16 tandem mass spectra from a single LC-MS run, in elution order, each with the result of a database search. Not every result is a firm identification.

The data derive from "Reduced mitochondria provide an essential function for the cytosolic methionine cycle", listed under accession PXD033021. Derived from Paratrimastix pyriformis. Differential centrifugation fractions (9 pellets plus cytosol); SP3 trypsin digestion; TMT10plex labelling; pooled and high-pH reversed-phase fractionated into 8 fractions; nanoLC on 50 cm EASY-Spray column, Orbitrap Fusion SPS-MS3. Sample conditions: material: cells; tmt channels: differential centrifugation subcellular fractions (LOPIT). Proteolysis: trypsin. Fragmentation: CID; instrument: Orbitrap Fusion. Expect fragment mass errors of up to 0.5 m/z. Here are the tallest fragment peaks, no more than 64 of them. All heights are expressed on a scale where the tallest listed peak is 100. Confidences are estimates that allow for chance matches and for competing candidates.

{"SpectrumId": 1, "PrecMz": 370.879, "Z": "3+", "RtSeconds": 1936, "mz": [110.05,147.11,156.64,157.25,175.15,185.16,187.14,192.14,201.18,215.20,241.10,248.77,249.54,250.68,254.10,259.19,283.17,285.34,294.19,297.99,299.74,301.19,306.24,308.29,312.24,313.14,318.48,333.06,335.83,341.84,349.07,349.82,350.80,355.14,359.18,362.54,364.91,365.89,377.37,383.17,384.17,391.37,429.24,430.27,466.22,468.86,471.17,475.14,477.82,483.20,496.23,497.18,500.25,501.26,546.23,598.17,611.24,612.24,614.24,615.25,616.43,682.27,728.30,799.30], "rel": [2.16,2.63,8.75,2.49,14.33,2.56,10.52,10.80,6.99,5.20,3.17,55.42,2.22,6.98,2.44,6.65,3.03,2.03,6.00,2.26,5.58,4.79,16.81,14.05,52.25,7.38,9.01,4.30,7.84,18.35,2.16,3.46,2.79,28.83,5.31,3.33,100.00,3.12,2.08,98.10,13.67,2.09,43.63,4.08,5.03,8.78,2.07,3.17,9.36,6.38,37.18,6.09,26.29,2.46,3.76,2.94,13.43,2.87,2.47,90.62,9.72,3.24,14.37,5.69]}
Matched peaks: 175.15 y1 +R, 312.24 y2 +H, 156.64 y2^2, 383.17 y3 +A, 192.14 y3^2, 496.23 y4 +L, 248.77 y4^2, 611.24 y5 +D, 306.24 y5^2, 682.27 y6 +A, 341.84 y6^2, 301.19 b1 +[+229.1629]-A, 429.24 b2 +Q, 500.25 b3 +A, 615.25 b4 +D, 308.29 b4^2, 728.30 b5 +L, 799.30 b6 +A, 468.86 b7^2 +H, 483.20 b3-NH3, 110.05 imm. H, 384.17 y3+i, 430.27 b2+i, 497.18 y4+i, 501.26 b3+i, 612.24 y5+i, 616.43 b4+i
Peptide call: [+229.1629]-AQADLAHR (0.99)

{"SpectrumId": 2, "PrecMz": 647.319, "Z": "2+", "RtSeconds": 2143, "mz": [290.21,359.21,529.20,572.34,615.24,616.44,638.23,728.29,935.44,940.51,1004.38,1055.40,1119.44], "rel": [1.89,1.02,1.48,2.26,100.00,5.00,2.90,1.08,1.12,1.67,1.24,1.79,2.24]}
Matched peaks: 290.21 y2 +DR, 359.21 b1 +[+229.1629]-E, 529.20 b3 +AV, 728.29 b5 +AQ, 1004.38 b7 +M[+15.9949]E, 1119.44 b8 +D, 572.34 a4, 638.23 precursor-H2O^2
Peptide call: [+229.1629]-EAVAQM[+15.9949]EDR (0.90)

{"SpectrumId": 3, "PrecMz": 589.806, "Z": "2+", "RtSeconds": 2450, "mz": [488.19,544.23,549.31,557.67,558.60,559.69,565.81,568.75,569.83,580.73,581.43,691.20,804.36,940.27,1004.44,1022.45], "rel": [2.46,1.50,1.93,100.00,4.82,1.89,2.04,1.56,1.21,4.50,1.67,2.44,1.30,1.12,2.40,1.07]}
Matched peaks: 488.19 y4, 691.20 b4, 804.36 b5 +L, 1004.44 b7 +AE, 580.73 precursor-H2O^2
Peptide call: [+229.1629]-NM[+15.9949]AELAER (0.90)

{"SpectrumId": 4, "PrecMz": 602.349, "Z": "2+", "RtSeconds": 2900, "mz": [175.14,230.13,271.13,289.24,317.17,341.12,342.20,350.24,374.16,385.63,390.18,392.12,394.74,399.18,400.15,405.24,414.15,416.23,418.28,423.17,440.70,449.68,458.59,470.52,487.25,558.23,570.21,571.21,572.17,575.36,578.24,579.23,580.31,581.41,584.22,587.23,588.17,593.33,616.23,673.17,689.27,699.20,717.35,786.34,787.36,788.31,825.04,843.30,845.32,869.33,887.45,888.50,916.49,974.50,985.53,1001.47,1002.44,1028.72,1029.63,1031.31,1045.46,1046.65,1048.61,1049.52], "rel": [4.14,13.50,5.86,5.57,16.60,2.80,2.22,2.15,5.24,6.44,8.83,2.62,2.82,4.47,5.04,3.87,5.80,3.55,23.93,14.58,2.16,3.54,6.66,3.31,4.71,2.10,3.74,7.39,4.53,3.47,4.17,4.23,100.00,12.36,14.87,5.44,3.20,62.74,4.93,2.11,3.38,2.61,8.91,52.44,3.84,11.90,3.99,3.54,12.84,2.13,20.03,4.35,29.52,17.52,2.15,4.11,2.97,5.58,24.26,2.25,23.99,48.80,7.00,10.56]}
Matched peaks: 175.14 y1 +R, 416.23 y4 +GAL, 786.34 y8, 887.45 y9 +T, 317.17 b1 +[+229.1629]-S, 418.28 b2 +T, 616.23 b4 +PT, 717.35 b5 +T, 788.31 b6 +A, 845.32 b7 +G, 916.49 b8 +A, 1029.63 b9 +L, 271.13 y2-NH3, 341.12 y3-H2O, 399.18 y4-NH3, 570.21 y6-H2O, 571.21 y6-NH3, 400.15 b2-H2O, 699.20 b5-H2O, 289.24 a1, 390.18 a2, 593.33 precursor-H2O^2, 787.36 y8+i
Peptide call: [+229.1629]-STPTTAGALR (0.99)

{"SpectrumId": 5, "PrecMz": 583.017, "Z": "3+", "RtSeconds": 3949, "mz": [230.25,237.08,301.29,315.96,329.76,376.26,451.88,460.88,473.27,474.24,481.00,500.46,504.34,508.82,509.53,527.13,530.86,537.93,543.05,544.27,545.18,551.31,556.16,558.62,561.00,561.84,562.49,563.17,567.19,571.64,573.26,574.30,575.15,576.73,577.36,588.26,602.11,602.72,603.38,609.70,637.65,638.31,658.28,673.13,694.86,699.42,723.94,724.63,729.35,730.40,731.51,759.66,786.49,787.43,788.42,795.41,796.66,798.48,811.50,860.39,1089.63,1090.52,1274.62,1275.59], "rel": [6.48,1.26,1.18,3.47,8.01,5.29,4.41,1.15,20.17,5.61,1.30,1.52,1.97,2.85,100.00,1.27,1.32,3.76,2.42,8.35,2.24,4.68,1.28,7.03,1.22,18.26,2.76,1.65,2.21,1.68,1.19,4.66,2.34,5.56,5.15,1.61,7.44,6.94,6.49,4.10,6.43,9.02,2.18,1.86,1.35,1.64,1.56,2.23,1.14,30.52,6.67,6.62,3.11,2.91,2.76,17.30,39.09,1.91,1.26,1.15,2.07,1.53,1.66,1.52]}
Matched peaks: 376.26 y1 +K[+229.1629], 473.27 y2 +P, 544.27 y3 +A, 730.40 y5 +GE, 1089.63 y8 +PFD, 658.28 b2 +[+229.1629]-AK[+229.1629], 329.76 b2^2, 451.88 b4^2 +PF, 509.53 b5^2 +D, 537.93 b6^2 +G, 638.31 b8^2 +EA, 474.24 y2+i, 731.51 y5+i, 1090.52 y8+i
Peptide call: [+229.1629]-AK[+229.1629]PFDGEAPK[+229.1629] (0.99)

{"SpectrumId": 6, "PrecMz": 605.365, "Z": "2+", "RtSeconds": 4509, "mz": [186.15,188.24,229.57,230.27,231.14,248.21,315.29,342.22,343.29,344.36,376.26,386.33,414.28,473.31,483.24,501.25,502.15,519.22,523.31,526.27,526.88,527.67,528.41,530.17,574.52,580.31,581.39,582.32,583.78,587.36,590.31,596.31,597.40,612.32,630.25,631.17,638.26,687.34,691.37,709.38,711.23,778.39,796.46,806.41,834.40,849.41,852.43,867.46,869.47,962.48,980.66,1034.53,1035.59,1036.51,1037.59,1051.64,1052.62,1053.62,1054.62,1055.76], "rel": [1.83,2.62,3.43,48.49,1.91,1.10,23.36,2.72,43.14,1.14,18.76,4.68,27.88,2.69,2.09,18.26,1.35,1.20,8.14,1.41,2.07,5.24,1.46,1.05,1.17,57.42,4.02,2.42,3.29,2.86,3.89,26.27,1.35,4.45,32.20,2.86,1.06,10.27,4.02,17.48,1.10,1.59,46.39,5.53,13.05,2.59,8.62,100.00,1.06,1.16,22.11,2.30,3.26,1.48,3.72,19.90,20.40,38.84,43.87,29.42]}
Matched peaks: 376.26 y1 +K[+229.1629], 523.31 y2 +F, 580.31 y3 +G, 709.38 y4 +E, 796.46 y5 +S, 867.46 y6 +A, 343.29 b1 +[+229.1629]-I, 414.28 b2 +A, 501.25 b3 +S, 630.25 b4 +E, 687.34 b5 +G, 834.40 b6 +F, 691.37 y4-H2O, 849.41 y6-H2O, 483.24 b3-H2O, 612.32 b4-H2O, 315.29 a1, 386.33 a2, 473.31 a3, 806.41 a6, 596.31 precursor-H2O^2, 502.15 b3+i, 581.39 y3+i, 631.17 b4+i
Peptide call: [+229.1629]-IASEGFK[+229.1629] (0.99)

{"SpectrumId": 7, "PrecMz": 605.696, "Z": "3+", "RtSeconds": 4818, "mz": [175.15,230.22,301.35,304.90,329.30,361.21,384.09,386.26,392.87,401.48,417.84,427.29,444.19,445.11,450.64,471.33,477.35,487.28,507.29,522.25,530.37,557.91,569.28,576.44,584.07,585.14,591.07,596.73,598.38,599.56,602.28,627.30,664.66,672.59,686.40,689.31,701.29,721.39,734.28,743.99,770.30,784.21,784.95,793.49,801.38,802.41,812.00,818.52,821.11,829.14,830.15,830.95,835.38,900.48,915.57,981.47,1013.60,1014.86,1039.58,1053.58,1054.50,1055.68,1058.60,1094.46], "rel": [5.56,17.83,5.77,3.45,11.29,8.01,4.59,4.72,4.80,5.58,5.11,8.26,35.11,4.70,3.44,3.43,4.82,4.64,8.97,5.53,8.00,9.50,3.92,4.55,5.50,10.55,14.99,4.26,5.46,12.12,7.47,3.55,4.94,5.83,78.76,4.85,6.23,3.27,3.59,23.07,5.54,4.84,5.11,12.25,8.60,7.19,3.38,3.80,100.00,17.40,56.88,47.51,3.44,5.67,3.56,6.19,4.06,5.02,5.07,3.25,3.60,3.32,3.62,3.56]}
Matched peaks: 175.15 y1 +R, 444.19 y4 +PGD, 801.38 y5 +K[+229.1629], 900.48 y6 +V, 450.64 y6^2, 1013.60 y7 +L, 507.29 y7^2, 557.91 y8^2 +T, 743.99 y12^2, 329.30 b1 +[+229.1629]-V, 386.26 b2 +G, 487.28 b3 +T, 602.28 b4 +D, 701.29 b5 +V, 915.57 b7 +TL, 686.40 b9^2 +VK[+229.1629], 821.11 b12^2 +PGD, 599.56 precursor-H2O^3, 445.11 y4+i
Peptide call: [+229.1629]-VGTDVTLVK[+229.1629]PGDR (0.99)

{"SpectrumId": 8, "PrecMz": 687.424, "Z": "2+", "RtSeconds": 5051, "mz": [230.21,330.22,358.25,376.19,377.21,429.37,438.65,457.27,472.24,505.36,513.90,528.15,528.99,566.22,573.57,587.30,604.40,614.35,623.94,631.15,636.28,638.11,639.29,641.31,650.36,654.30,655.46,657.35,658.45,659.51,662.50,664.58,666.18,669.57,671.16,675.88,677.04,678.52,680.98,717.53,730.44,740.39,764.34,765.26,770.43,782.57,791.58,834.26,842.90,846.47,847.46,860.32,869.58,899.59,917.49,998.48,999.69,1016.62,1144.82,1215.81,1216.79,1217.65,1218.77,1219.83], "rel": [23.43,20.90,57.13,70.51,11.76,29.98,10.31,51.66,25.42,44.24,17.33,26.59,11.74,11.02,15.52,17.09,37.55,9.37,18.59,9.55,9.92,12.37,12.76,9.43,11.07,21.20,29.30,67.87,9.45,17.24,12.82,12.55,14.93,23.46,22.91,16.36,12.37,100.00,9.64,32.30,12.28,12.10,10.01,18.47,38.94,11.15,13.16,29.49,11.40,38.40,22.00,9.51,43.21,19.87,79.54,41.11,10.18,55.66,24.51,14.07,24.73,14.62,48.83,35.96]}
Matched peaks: 376.19 y1 +K[+229.1629], 505.36 y2 +E, 604.40 y3 +V, 717.53 y4 +L, 846.47 y5 +E, 917.49 y6 +A, 1016.62 y7 +V, 358.25 b1 +[+229.1629]-Q, 457.27 b2 +V, 657.35 b4 +AE, 770.43 b5 +L, 869.58 b6 +V, 998.48 b7 +E, 587.30 y3-NH3, 639.29 b4-H2O, 330.22 a1, 429.37 a2, 678.52 precursor-H2O^2, 377.21 y1+i, 658.45 b4+i, 847.46 y5+i
Peptide call: [+229.1629]-QVAELVEK[+229.1629] (0.99)

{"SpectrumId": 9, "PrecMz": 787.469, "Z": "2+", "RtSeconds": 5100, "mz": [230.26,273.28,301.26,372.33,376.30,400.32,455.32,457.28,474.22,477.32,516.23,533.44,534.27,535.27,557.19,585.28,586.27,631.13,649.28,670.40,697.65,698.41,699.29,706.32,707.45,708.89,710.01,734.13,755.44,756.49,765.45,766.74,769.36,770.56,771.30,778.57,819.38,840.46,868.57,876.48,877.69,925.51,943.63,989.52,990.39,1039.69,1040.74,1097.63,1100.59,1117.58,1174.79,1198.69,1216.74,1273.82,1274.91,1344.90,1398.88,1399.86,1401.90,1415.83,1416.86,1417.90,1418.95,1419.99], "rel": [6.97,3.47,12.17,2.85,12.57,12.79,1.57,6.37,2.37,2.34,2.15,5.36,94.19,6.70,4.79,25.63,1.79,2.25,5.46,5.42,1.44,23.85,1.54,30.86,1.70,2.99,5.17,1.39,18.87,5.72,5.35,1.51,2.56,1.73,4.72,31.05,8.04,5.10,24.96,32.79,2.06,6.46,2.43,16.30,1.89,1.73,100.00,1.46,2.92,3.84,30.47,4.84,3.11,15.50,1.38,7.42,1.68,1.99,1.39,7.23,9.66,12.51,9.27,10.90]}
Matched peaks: 376.30 y1 +K[+229.1629], 477.32 y2 +T, 534.27 y3 +G, 649.28 y4 +D, 706.32 y5 +G, 819.38 y6 +I, 876.48 y7 +G, 989.52 y8 +L, 1117.58 y9 +Q, 1174.79 y10 +G, 1273.82 y11 +V, 301.26 b1 +[+229.1629]-A, 400.32 b2 +V, 457.28 b3 +G, 585.28 b4 +Q, 698.41 b5 +L, 755.44 b6 +G, 868.57 b7 +I, 925.51 b8 +G, 1040.74 b9 +D, 1097.63 b10 +G, 1198.69 b11 +T, 516.23 y3-H2O, 1100.59 y9-NH3, 273.28 a1, 372.33 a2, 557.19 a4, 670.40 a5, 840.46 a7, 778.57 precursor-H2O^2, 535.27 y3+i, 586.27 b4+i, 699.29 b5+i, 707.45 y5+i, 756.49 b6+i, 990.39 y8+i, 1274.91 y11+i
Peptide call: [+229.1629]-AVGQLGIGDGTK[+229.1629] (0.99)

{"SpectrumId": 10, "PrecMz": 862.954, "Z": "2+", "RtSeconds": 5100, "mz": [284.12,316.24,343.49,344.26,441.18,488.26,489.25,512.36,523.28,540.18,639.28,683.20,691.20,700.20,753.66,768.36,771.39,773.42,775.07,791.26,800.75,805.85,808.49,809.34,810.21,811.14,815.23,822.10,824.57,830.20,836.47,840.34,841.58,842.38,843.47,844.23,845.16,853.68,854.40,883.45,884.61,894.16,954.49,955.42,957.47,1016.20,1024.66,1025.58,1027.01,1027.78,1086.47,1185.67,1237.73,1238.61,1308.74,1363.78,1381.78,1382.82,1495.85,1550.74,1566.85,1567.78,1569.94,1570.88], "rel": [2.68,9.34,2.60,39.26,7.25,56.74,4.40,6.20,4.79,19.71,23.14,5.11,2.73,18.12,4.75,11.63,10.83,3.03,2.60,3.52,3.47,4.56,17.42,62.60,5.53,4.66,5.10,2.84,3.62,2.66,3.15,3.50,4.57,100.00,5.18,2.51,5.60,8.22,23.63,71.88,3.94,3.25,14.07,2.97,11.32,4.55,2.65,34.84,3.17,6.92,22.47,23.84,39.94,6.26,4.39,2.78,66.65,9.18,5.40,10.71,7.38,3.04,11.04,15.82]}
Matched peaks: 488.26 y4, 700.20 y6 +PD, 771.39 y7 +A, 842.38 y8 +A, 957.47 y9 +D, 1086.47 y10 +E, 1185.67 y11 +V, 1381.78 y13 +PV, 344.26 b1 +[+229.1629]-N, 441.18 b2 +P, 540.18 b3 +V, 639.28 b4 +V, 768.36 b5 +E, 883.45 b6 +D, 954.49 b7 +A, 1025.58 b8 +A, 1237.73 b10 +PD, 1308.74 b11 +A, 1550.74 b13 +LE, 1363.78 y13-H2O, 523.28 b3-NH3, 316.24 a1, 512.36 a3, 853.68 precursor-H2O^2, 489.25 y4+i, 843.47 y8+i, 884.61 b6+i, 955.42 b7+i, 1238.61 b10+i, 1382.82 y13+i
Peptide call: [+229.1629]-NPVVEDAAPDALER (0.99)

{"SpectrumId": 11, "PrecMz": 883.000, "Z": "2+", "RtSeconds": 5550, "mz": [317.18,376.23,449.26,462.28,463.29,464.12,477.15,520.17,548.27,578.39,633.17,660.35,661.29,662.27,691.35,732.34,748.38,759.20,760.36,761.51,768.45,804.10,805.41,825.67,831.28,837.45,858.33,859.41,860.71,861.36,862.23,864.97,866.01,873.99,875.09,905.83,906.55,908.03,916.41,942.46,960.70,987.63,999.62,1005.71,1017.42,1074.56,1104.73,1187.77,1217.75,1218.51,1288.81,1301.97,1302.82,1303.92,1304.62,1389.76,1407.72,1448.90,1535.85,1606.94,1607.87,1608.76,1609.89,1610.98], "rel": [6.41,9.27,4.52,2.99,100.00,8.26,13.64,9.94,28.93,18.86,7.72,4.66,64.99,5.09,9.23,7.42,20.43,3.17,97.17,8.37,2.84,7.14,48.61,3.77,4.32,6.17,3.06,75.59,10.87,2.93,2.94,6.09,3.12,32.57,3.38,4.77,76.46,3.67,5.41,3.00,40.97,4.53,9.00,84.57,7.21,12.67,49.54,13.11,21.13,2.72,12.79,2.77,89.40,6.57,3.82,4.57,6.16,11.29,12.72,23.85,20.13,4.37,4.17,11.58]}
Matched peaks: 376.23 y1 +K[+229.1629], 463.29 y2 +S, 578.39 y3 +D, 691.35 y4 +I, 748.38 y5 +G, 805.41 y6 +G, 906.55 y7 +T, 1005.71 y8 +V, 1104.73 y9 +V, 1217.75 y10 +L, 1288.81 y11 +A, 1448.90 y12 +C[+57.0215], 317.18 b1 +[+229.1629]-S, 477.15 b2 +C[+57.0215], 548.27 b3 +A, 661.29 b4 +L, 760.36 b5 +V, 859.41 b6 +V, 960.70 b7 +T, 1017.42 b8 +G, 1074.56 b9 +G, 1187.77 b10 +I, 1302.82 b11 +D, 1389.76 b12 +S, 987.63 y8-H2O, 942.46 b7-H2O, 999.62 b8-H2O, 449.26 a2, 520.17 a3, 732.34 a5, 873.99 precursor-H2O^2, 464.12 y2+i, 662.27 b4+i, 761.51 b5+i, 1303.92 b11+i
Peptide call: [+229.1629]-SC[+57.0215]ALVVTGGIDSK[+229.1629] (0.99)

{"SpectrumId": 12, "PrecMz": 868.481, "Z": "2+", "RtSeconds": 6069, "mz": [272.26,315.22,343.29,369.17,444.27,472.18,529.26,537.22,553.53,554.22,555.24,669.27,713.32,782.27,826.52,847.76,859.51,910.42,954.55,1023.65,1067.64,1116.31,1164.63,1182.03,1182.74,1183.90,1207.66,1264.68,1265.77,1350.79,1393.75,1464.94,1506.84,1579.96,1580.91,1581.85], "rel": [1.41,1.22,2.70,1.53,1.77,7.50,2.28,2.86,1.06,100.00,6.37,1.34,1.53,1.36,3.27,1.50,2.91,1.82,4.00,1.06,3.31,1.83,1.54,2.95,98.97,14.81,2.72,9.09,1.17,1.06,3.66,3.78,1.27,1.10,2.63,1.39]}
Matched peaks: 272.26 y2 +PR, 554.22 y5 +PAN, 1207.66 y11, 1264.68 y12 +G, 1393.75 y13 +E, 343.29 b1 +[+229.1629]-L, 472.18 b2 +E, 529.26 b3 +G, 826.52 b6 +PSL, 954.55 b7 +Q, 1067.64 b8 +L, 1182.74 b9 +D, 1350.79 b11 +PA, 1464.94 b12 +N, 537.22 y5-NH3, 1164.63 b9-H2O, 444.27 a2, 859.51 precursor-H2O^2, 555.24 y5+i, 1183.90 b9+i, 1265.77 y12+i
Peptide call: [+229.1629]-LEGPSLQLDPANPR (0.99)

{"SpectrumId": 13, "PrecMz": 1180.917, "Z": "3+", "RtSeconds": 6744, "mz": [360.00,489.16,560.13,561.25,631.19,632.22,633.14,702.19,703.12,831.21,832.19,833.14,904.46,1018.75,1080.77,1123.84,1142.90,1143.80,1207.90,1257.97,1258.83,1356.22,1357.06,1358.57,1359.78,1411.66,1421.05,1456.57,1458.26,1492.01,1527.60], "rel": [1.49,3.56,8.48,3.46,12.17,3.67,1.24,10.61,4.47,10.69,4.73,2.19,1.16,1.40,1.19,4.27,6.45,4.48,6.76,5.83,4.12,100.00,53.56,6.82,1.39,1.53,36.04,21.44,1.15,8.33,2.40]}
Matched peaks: 1142.90 y18^2, 1257.97 y20^2 +TE, 360.00 b3 +[+42.0106]-MEG, 489.16 b4 +E, 560.13 b5 +A, 631.19 b6 +A, 702.19 b7 +A, 831.21 b8 +E, 561.25 b5+i, 632.22 b6+i, 703.12 b7+i, 832.19 b8+i
Peptide call: [+42.0106]-MEGEAAAEPVTEPIVAEGEEGAGEEGEK[+229.1629]PK[+229.1629] (0.60)

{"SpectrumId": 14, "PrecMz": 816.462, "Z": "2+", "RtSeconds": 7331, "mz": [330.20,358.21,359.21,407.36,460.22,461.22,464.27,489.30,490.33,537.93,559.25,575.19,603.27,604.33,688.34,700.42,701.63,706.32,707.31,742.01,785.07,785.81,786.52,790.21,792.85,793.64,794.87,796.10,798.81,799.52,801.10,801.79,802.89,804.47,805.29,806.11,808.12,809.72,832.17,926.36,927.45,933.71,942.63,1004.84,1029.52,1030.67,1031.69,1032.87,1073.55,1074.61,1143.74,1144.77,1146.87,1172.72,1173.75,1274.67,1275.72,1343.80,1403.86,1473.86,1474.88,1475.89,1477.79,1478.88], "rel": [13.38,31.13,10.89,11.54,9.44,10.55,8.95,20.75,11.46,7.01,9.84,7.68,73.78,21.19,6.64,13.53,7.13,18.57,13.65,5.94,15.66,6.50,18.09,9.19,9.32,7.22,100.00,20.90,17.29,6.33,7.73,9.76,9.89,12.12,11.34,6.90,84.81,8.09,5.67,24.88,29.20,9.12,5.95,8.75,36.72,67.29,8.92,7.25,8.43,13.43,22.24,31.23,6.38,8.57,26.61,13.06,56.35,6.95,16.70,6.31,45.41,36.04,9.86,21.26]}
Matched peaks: 460.22 y4, 559.25 y5 +V, 706.32 y6 +F, 1029.52 y9 +PLL, 1143.74 y10 +N, 1274.67 y11 +M, 358.21 b1 +[+229.1629]-Q, 489.30 b2 +M, 603.27 b3 +N, 700.42 b4 +P, 926.36 b6 +LL, 1073.55 b7 +F, 1172.72 b8 +V, 688.34 y6-H2O, 1343.80 b10-NH3, 330.20 a1, 461.22 a2, 575.19 a3, 359.21 b1+i, 604.33 b3+i
Peptide call: [+229.1629]-QMNPLLFVSTPR (0.99)

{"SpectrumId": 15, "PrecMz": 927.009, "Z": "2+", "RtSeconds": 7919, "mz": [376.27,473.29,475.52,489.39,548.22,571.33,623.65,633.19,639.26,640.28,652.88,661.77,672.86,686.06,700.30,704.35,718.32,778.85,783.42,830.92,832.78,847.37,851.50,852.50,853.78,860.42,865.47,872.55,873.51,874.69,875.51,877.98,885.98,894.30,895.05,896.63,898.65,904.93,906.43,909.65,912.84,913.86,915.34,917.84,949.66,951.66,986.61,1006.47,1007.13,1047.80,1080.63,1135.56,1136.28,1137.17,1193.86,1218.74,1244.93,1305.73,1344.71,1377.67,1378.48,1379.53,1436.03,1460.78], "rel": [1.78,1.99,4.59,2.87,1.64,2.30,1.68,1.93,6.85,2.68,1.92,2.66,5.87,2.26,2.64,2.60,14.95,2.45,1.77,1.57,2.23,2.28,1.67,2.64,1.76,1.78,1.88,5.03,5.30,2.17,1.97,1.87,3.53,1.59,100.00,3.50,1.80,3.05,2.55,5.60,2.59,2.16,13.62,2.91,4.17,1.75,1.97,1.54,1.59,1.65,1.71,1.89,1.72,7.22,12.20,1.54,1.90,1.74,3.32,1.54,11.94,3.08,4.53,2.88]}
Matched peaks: 909.65 y7, 571.33 b3 +[+229.1629]-VLE, 700.30 b4 +E, 847.37 b5 +M[+15.9949]
Peptide call: [+229.1629]-VLEEM[+15.9949]PLFTPLYR (0.90)

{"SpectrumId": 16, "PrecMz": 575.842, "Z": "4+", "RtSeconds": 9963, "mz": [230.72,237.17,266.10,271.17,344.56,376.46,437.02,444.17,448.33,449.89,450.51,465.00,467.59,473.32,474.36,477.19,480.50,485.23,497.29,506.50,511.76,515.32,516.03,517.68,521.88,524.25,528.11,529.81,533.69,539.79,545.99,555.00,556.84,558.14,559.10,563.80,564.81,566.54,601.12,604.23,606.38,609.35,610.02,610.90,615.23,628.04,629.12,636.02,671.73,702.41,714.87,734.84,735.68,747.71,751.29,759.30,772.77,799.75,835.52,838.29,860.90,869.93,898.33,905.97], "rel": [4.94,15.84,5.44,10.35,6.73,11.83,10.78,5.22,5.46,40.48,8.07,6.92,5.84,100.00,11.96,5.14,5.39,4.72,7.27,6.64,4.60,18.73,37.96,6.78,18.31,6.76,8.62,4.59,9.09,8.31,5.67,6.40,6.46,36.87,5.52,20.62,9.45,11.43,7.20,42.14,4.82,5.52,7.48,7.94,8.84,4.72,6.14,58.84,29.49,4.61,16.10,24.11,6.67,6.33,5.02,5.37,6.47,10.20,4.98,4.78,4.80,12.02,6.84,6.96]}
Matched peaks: 473.32 y2 +PK[+229.1629], 237.17 y2^2, 702.41 y5 +ASA, 437.02 y7^2 +GI, 516.03 y9^2 +AS, 444.17 b2 +[+229.1629]-TL, 449.89 b6^2, 636.02 b9^2 +MQL, 671.73 b10^2 +A, 714.87 b11^2 +S, 869.93 b15-H2O^2, 376.46 y1 or b5^2, 474.36 y2+i
Peptide call: [+229.1629]-TLPPLFMQLASGIASAPK[+229.1629] (0.99)